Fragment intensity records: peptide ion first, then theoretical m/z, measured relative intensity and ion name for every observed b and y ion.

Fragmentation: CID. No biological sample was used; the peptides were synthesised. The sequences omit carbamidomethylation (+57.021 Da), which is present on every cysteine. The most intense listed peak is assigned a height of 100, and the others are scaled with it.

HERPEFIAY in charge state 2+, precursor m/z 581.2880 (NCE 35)
182.081	3	y(1)+
253.118	6	y(2)+
267.109	1	b(2)+
398.690	9	b(6)++
423.210	3	b(3)+
455.233	47	b(7)++
490.751	100	b(8)++
649.305	3	b(5)+
739.366	2	y(6)+
796.374	8	b(6)+
895.467	4	y(7)+
909.458	16	b(7)+
980.495	8	b(8)+
1024.510	3	y(8)+

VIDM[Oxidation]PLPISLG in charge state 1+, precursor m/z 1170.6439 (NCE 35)
475.222	3	b(4)+
486.292	15	y(5)+
572.275	4	b(5)+
685.359	38	b(6)+
696.429	25	y(7)+
782.412	4	b(7)+
843.464	5	y(8)+
895.496	61	b(8)+
958.491	8	y(9)+
982.528	22	b(9)+
1095.612	100	b(10)+

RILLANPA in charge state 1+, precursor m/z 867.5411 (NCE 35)
270.192	7	b(2)+
301.151	3	y(3)+
372.188	1	y(4)+
383.277	7	b(3)+
485.272	2	y(5)+
496.361	9	b(4)+
567.398	17	b(5)+
598.356	6	y(6)+
681.441	100	b(6)+
778.493	49	b(7)+

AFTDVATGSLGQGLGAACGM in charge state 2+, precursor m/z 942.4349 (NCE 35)
320.160	3	b(3)+
367.110	33	y(3)+
435.187	6	b(4)+
438.148	20	y(4)+
509.185	8	y(5)+
534.256	33	b(5)+
566.206	46	y(6)+
605.293	35	b(6)+
679.290	11	y(7)+
706.341	28	b(7)+
736.312	70	y(8)+
763.362	16	b(8)+
850.394	29	b(9)+
864.370	19	y(9)+
921.392	100	y(10)+
963.478	21	b(10)+
1020.500	9	b(11)+
1034.476	45	y(11)+
1121.508	22	y(12)+
1148.558	48	b(12)+
1178.529	46	y(13)+
1205.580	6	b(13)+
1279.577	66	y(14)+
1318.664	54	b(14)+
1350.614	50	y(15)+
1375.685	10	b(15)+
1446.722	28	b(16)+
1449.682	6	y(16)+
1517.759	35	b(17)+
1564.709	3	y(17)+
1677.790	1	b(18)+

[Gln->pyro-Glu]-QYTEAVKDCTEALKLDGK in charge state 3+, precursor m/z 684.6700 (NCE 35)
204.134	6	y(2)+
275.103	1	b(2)+
319.161	1	y(3)+
372.734	2	y(7)++
376.150	5	b(3)+
432.245	4	y(4)+
505.193	5	b(4)+
560.340	6	y(5)+
567.795	6	y(10)++
576.230	10	b(5)+
625.308	6	y(11)++
654.774	1	b(11)++
673.424	8	y(6)+
675.298	9	b(6)+
689.356	1	y(12)++
738.890	15	y(13)++
744.461	8	y(7)+
774.409	17	y(14)++
838.930	6	y(15)++
867.424	2	b(15)++
873.504	4	y(8)+
889.454	3	y(16)++
918.420	6	b(8)+
924.938	100	b(16)++
953.449	2	b(17)++
974.552	2	y(9)+
1078.451	1	b(9)+
1379.578	1	b(12)+
1492.662	2	b(13)+